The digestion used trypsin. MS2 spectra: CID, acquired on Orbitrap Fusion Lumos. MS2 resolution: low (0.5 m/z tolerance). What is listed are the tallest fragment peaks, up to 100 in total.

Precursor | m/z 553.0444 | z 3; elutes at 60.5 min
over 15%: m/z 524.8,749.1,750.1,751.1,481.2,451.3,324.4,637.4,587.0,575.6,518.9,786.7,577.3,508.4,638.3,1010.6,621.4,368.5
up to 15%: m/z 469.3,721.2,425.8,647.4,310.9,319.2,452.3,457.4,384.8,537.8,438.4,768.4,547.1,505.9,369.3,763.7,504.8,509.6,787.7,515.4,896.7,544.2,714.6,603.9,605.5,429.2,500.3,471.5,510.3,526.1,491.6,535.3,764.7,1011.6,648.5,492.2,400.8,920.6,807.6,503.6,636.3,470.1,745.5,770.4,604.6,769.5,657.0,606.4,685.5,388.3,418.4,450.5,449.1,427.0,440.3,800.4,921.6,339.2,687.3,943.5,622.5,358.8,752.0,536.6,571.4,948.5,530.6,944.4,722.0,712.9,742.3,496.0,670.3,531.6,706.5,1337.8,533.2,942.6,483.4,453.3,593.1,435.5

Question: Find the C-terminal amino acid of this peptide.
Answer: Residue: lysine (K).

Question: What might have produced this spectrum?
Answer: [TMTpro]-K[TMTpro]LSVLGK[TMTpro] 98%

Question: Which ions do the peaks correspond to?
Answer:
y1	451.3
y2	508.4
y3	621.4
y5	807.6
b2^2	425.8
b3^2	469.3
b4^2	518.9
b5^2	575.6
b6^2	603.9
p-H2O^3	547.1
y1 13C	452.3
y3 13C	622.5